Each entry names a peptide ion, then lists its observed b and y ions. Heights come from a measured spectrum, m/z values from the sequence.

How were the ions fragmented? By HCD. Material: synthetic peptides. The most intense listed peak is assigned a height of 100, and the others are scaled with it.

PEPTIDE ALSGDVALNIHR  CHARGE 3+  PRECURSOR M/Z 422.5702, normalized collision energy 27
156.593 1 "y2^2+";
175.119 21 "y1";
185.128 42 "b2";
270.156 3 "y4^2+";
272.160 4 "b3";
312.178 26 "y2";
326.698 6 "y5^2+";
362.217 15 "y6^2+";
411.751 20 "y7^2+";
425.262 19 "y3";
444.209 2 "b5";
469.264 11 "y8^2+";
497.775 20 "y9^2+";
539.305 65 "y4";
541.291 78 "y10^2+";
543.277 5 "b6";
597.833 4 "y11^2+";
652.389 66 "y5";
723.426 100 "y6";
822.494 13 "y7";
937.521 5 "y8";
994.543 3 "y9"

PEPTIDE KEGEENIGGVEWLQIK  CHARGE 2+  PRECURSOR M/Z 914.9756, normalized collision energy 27
147.113 20 "y1";
258.145 8 "b2";
260.197 46 "y2";
315.166 4 "b3";
388.255 39 "y3";
444.209 14 "b4";
501.340 25 "y4";
507.249 1 "b10^2+";
571.770 7 "b11^2+";
573.251 19 "b5";
664.810 22 "b12^2+";
687.294 12 "b6";
687.419 31 "y5";
721.352 17 "b13^2+";
785.381 25 "b14^2+";
786.407 2 "y14^2+";
800.378 58 "b7";
816.461 24 "y6";
841.923 16 "b15^2+";
850.928 10 "y15^2+";
857.400 12 "b8";
914.421 52 "b9";
972.551 18 "y8";
1013.490 21 "b10";
1029.573 100 "y9";
1256.700 21 "y11";
1328.612 21 "b12";
1385.742 13 "y12";
1441.696 29 "b13";
1514.785 2 "y13";
1569.754 24 "b14";
1571.806 20 "y14";
1682.838 12 "b15";
1700.849 10 "y15"

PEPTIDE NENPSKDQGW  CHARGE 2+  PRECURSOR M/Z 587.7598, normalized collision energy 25
205.097 16 "y1";
244.093 100 "b2";
262.119 22 "y2";
358.136 30 "b3";
390.177 2 "y3";
409.196 12 "y7^2+";
457.204 2 "b8^2+";
466.217 13 "y8^2+";
485.715 1 "b9^2+";
505.204 3 "y4";
530.738 2 "y9^2+";
633.299 5 "y5";
670.315 3 "b6";
720.331 7 "y6";
785.342 3 "b7";
817.384 95 "y7";
913.401 12 "b8";
931.427 41 "y8";
970.422 8 "b9"

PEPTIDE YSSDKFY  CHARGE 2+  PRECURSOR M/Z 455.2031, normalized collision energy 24
182.081 52 "y1";
251.103 66 "b2";
329.150 6 "y2";
330.155 1 "y5^2+";
364.666 3 "b6^2+";
373.671 2 "y6^2+";
453.162 2 "b4";
457.245 4 "y3";
572.271 9 "y4";
659.304 100 "y5";
728.325 21 "b6";
746.336 71 "y6"

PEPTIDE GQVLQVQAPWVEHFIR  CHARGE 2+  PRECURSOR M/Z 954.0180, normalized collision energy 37
175.119 11 "y1";
186.087 100 "b2";
285.156 62 "b3";
288.203 4 "y2";
398.240 11 "b4";
435.271 6 "y3";
526.298 4 "b5";
542.290 3 "y8^2+";
572.330 31 "y4";
625.367 3 "b6";
701.373 10 "y5";
800.441 7 "y6";
986.521 4 "y7";
1083.573 52 "y8";
1154.611 28 "y9";
1282.669 26 "y10";
1381.738 22 "y11";
1509.796 11 "y12";
1622.880 4 "y13";
1721.949 1 "y14"

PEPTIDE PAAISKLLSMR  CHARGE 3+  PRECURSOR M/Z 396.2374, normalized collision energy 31
169.097 29 "b2";
175.119 18 "y1";
240.134 36 "b3";
284.676 2 "b6^2+";
306.159 7 "y2";
341.218 6 "b7^2+";
353.218 13 "b4";
374.231 5 "y6^2+";
393.191 65 "y3";
417.747 15 "y7^2+";
440.250 7 "b5";
474.289 11 "y8^2+";
506.276 100 "y4";
509.808 21 "y9^2+";
545.326 28 "y10^2+";
568.345 8 "b6";
619.360 64 "y5";
681.429 2 "b7";
747.455 12 "y6";
834.487 37 "y7";
947.571 5 "y8"